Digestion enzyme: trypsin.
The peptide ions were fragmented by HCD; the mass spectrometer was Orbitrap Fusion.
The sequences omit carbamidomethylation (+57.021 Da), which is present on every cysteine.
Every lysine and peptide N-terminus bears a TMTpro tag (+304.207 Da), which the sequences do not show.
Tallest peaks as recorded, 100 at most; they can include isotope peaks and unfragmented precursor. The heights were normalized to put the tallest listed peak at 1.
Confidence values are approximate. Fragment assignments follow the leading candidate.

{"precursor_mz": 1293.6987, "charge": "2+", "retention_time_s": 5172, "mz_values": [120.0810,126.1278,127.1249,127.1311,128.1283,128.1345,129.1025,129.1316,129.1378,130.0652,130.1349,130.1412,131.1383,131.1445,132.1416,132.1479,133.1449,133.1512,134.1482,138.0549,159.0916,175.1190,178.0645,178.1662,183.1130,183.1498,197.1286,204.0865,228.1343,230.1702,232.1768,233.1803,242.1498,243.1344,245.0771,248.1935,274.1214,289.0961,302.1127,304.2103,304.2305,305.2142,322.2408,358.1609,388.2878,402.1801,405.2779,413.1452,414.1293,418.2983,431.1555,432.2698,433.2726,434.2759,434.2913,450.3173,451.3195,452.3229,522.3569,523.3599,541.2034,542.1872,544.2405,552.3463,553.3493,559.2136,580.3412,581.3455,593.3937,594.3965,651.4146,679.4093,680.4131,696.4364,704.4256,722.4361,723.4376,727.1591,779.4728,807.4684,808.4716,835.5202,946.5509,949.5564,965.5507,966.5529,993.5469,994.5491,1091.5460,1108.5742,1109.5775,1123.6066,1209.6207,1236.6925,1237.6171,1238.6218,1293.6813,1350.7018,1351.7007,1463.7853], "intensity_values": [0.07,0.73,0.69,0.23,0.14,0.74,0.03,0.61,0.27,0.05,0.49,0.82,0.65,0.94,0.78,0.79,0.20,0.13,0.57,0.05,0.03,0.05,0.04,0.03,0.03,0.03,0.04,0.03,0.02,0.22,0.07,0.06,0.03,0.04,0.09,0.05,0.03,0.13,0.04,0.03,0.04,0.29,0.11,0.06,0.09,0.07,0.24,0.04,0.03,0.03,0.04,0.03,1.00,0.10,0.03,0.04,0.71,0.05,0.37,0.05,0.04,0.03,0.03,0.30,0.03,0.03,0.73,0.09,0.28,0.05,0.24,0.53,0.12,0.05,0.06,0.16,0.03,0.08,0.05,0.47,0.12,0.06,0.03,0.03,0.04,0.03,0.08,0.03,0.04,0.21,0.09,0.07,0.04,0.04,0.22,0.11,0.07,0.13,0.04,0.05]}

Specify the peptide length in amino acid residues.
The peptide has 16 residues.

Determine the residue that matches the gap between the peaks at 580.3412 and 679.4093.
Between the peaks lies a gap of 99.0681, matching valine (V), for which the residue mass is 99.0684.

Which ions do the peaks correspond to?
451.3195 y1 +K | 522.3569 y2 +A | 593.3937 y3 +A | 722.4361 y4 +E | 835.5202 y5 +L | 1123.6066 y7 +CQ | 1236.6925 y8 +L | 433.2726 b1 +Q | 580.3412 b2 +F | 679.4093 b3 +V | 807.4684 b4 +Q | 993.5469 b5 +W | 1108.5742 b6 +D | 1237.6171 b7 +E | 1350.7018 b8 +L | 1463.7853 b9 +L | 434.2913 y1-NH3 | 704.4256 y4-H2O | 946.5509 y6-NH3 | 1091.5460 b6-NH3 | 405.2779 a1 | 552.3463 a2 | 651.4146 a3 | 779.4728 a4 | 965.5507 a5 | 1209.6207 a7 | 228.1343 int. VQ | 242.1498 int. QL | 243.1344 int. EL | 245.0771 int. DE | 274.1214 int. LC | 289.0961 int. CQ | 302.1127 int. WD | 358.1609 int. DEL | 402.1801 int. LCQ | 413.1452 int. WDE-H2O | 431.1555 int. WDE | 544.2405 int. WDEL | 559.2136 int. QWDE | 120.0810 F immonium | 159.0916 W immonium | 305.2142 whole tag | 126.1278 reporter | 127.1249 reporter | 127.1311 reporter | 128.1283 reporter | 128.1345 reporter | 129.1316 reporter | 129.1378 reporter | 130.1349 reporter | 130.1412 reporter | 131.1383 reporter | 131.1445 reporter | 132.1416 reporter | 132.1479 reporter | 133.1449 reporter | 133.1512 reporter | 134.1482 reporter | 434.2759 b1 13C | 452.3229 y1 13C | 523.3599 y2 13C | 553.3493 a2 13C | 581.3455 b2 13C | 594.3965 y3 13C | 680.4131 b3 13C | 723.4376 y4 13C | 808.4716 b4 13C | 966.5529 a5 13C | 994.5491 b5 13C | 1109.5775 b6 13C | 1238.6218 b7 13C | 1351.7007 b8 13C

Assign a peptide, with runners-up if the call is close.
QFVQWDELLCQLEAAK - 0.99

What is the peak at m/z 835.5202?
m/z 835.5202 is identified as y5, representing the last 5 residues (LEAAK), charge 1+.

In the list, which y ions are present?
y1, y2, y3, y4, y5, y7 and y8.

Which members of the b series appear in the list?
b1, b2, b3, b4, b5, b6, b7, b8 and b9.

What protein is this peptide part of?
Dynactin 3-like 1 (Dctn3, A0A8I6ACK1), residues 214 to 229.